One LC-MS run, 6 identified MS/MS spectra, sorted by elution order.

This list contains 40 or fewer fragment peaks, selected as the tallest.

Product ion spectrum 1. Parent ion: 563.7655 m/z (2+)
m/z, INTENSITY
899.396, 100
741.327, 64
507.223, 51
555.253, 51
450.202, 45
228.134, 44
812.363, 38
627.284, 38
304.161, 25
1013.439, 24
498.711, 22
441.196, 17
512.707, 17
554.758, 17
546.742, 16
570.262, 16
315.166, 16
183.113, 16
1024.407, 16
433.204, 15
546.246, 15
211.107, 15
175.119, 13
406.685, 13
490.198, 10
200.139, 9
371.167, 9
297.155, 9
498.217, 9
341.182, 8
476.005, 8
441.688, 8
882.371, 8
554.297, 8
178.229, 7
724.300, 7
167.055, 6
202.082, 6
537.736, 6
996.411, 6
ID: LNSANGHEER [very strong, 99%]
Intensity explained: 84%
From protein: RNA-binding protein 39 (Rbm39, Q8VH51)
Residues: 22-31
Interpreted peaks: 899.396 is y8, 741.327 is y6, 507.223 is y9^2, 555.253 is p-NH3^2, 450.202 is y8^2, 228.134 is b2, 812.363 is y7, 627.284 is y5, 304.161 is y2, 1013.439 is y9, 498.711 is y9-NH3^2, 441.196 is y8-H2O^2, 554.758 is p-H2O^2, 570.262 is y4, 315.166 is b3, 433.204 is y3, 211.107 is b2-NH3, 175.119 is y1, 406.685 is y7^2, 200.139 is a2, 371.167 is y6^2, 297.155 is b3-H2O, 498.217 is y9-H2O^2, 441.688 is y8-NH3^2, 882.371 is y8-NH3, 724.300 is y6-NH3, 202.082 is int. NS, 996.411 is y9-NH3

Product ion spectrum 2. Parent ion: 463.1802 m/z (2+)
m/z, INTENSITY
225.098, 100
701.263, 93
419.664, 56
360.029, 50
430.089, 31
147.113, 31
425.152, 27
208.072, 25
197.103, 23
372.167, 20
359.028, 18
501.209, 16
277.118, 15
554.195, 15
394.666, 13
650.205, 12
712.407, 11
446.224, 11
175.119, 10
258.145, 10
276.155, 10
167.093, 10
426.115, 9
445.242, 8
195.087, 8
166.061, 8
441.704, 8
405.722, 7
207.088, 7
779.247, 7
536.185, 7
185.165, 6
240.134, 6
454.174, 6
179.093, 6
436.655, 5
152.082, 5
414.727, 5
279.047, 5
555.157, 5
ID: SHFEC(+45.99)EK [very strong, 99%]
Intensity explained: 65%
From protein: Tight junction protein 2 (Tjp2, Q9Z0U1)
Residues: 591-597
Interpreted peaks: 225.098 is b2, 701.263 is y5, 419.664 is y6^2, 147.113 is y1, 425.152 is y3, 197.103 is a2, 372.167 is b3, 501.209 is b4, 277.118 is int. FE, 554.195 is y4, 650.205 is b5, 258.145 is y2-H2O, 276.155 is y2, 426.115 is int. FEC(+45.99), 207.088 is b2-H2O, 779.247 is b6, 536.185 is y4-H2O, 454.174 is p-H2O^2, 279.047 is int. EC(+45.99), 555.157 is int. FEC(+45.99)E

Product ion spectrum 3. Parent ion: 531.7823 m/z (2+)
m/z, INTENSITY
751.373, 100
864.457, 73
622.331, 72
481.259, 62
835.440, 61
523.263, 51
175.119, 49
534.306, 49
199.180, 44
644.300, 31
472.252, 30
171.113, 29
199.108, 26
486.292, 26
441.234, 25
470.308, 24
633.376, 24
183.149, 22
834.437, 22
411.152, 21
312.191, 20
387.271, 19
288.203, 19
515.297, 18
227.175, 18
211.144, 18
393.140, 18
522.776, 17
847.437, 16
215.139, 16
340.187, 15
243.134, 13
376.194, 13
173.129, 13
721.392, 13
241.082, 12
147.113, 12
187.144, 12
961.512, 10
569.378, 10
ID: TPLEVFSNR [very strong, 99%]
Intensity explained: 59%
From protein: ATPase family AAA domain-containing protein 5 (Atad5, Q4QY64)
Residues: 100-108
Interpreted peaks: 751.373 is y6, 864.457 is y7, 622.331 is y5, 481.259 is y8^2, 523.263 is y4, 175.119 is y1, 472.252 is y8-H2O^2, 171.113 is a2, 199.108 is b2, 441.234 is b4, 183.149 is int. PL-CO, 312.191 is b3, 211.144 is int. PL, 522.776 is p-H2O^2, 847.437 is y7-NH3, 215.139 is int. LE-CO, 340.187 is int. PLE, 243.134 is int. LE, 376.194 is y3, 961.512 is y8

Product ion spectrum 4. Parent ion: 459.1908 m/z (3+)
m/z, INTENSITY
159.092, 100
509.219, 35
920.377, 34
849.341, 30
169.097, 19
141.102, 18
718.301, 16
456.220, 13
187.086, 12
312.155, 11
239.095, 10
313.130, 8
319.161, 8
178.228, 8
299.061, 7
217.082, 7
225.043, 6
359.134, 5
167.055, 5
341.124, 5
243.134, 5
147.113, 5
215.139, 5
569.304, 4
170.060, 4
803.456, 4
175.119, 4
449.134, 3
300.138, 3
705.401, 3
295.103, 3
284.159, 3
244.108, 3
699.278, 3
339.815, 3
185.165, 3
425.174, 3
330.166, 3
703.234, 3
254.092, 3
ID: DGWPAMC(+45.99)IHGDK [very strong, 99%]
Intensity explained: 73%
From protein: Probable ATP-dependent RNA helicase DDX17 (Ddx17, Q501J6)
Residues: 362-373
Interpreted peaks: 159.092 is imm(W), 509.219 is y9^2, 920.377 is y8, 849.341 is y7, 169.097 is int. PA, 141.102 is int. PA-CO, 718.301 is y6, 456.220 is y4, 319.161 is y3, 359.134 is b3, 341.124 is b3-H2O, 147.113 is y1, 569.304 is y5, 449.134 is int. PAMC(+45.99), 300.138 is int. PAM, 244.108 is int. GW, 699.278 is int. PAMC(+45.99)IH, 339.815 is y9^3, 425.174 is y7^2

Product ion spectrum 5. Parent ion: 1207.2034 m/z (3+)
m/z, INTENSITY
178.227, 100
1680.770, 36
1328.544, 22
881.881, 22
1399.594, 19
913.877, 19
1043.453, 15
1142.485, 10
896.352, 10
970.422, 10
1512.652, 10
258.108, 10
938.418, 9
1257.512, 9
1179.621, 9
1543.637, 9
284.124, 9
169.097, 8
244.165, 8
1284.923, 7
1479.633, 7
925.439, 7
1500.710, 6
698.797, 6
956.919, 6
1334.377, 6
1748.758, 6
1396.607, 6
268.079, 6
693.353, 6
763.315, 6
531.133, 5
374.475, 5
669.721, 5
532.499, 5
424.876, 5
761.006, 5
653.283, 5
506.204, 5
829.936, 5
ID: KAHC(+45.99)LSEVEHDTM(+15.99)PADLPAIAADFVEDQEVC(+45.99)K [strong, 90%]
Intensity explained: 49%
From protein: Albumin (Alb, P07724)
Residues: 310-341
Interpreted peaks: 1680.770 is y15, 1328.544 is y11, 1399.594 is y12, 913.877 is b16^2, 1043.453 is b9, 1142.485 is y9, 896.352 is y7, 970.422 is b17^2, 1512.652 is y13, 258.108 is int. QE, 1257.512 is y10, 1543.637 is b13, 284.124 is int. PAD, 169.097 is int. PA, 1479.633 is b13-CH4SO, 698.797 is b12^2, 1396.607 is b12, 763.315 is b13-H2O^2, 506.204 is y4-H2O

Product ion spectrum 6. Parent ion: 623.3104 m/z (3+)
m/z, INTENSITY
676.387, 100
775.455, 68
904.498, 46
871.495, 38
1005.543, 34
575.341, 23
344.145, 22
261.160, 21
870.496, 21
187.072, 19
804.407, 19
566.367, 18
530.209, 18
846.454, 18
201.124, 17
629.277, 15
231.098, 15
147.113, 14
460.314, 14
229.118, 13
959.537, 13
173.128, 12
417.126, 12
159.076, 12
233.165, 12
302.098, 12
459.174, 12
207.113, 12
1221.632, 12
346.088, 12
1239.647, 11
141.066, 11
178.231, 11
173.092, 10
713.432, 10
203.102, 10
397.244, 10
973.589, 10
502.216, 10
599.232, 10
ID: ADDDLVSFTEVTDTLVK [very strong, 99%]
Intensity explained: 69%
From protein: Probable helicase senataxin (Setx, A2AKX3)
Residues: 885-901
Interpreted peaks: 676.387 is y6, 775.455 is y7, 904.498 is y8, 1005.543 is y9, 575.341 is y5, 344.145 is int. DDL, 187.072 is b2, 530.209 is b5, 201.124 is int. VT, 629.277 is b6, 231.098 is int. TE, 147.113 is y1, 460.314 is y4, 229.118 is int. DL, 173.128 is int. VT-CO, 417.126 is b4, 159.076 is a2, 302.098 is b3, 459.174 is int. DDDL, 1221.632 is y11-H2O, 346.088 is int. DDD, 1239.647 is y11, 203.102 is int. TE-CO, 502.216 is a5

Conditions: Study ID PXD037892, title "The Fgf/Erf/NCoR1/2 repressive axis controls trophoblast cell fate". The sample was obtained from Mus musculus. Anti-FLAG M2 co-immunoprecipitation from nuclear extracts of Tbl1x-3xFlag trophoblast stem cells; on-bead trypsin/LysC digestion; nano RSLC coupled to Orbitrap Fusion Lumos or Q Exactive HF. Sample details: strain: TSGFP trophoblast stem cell line; material: trophoblast stem cells; genotype: Tbl1x-3xFlag overexpression; treatment: PD0325901; dose: 3 µM; extract: anti-FLAG co-immunoprecipitation of nuclear extract, on-bead digest; method: Orbitrap Fusion Lumos. Digestion of the proteins employed trypsin. MS/MS fragmentation: HCD.